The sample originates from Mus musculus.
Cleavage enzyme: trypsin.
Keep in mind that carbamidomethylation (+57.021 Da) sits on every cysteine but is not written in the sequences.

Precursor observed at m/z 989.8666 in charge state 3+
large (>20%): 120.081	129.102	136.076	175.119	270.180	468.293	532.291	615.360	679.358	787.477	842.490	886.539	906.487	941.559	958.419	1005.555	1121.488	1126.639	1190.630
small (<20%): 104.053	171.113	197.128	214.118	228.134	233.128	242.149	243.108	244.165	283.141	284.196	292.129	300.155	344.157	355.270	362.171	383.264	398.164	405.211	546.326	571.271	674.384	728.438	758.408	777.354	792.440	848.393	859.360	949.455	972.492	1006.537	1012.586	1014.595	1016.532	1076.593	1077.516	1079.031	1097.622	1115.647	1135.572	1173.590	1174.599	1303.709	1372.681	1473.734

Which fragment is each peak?
y1 175.12
y4 532.29
y5 679.36
y6 792.44
y7 906.49
y8 1005.56
y9 1076.59
y10 1190.63
y11 1303.71
b3 270.18
b4 383.26
b5 546.33
b6 674.38
b7 787.48
b8 886.54
b10 1014.60
b11 1115.65
y4-CH4SO 468.29
y5-CH4SO 615.36
y7-CH4SO 842.49
y8-CH4SO 941.56
y9-CH4SO 1012.59
y10-CH4SO 1126.64
b11-H2O 1097.62
a2 129.10
a4 355.27
internal-GL 171.11
internal-VN 214.12
internal-LN 228.13
internal-QL 242.15
internal-GLL 284.20
internal-YQ 292.13
internal-TPY-H2O 344.16
internal-TPY 362.17
internal-LYQ 405.21
imm M 104.05
imm F 120.08
imm Y 136.08

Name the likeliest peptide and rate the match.
VGLLYQLVGATPYTGMLNAVNLFPM[+15.9949]LR
How sure: 0.99

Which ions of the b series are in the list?
b3, b4, b5, b6, b7, b8, b10 and b11.

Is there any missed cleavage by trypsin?
No, none.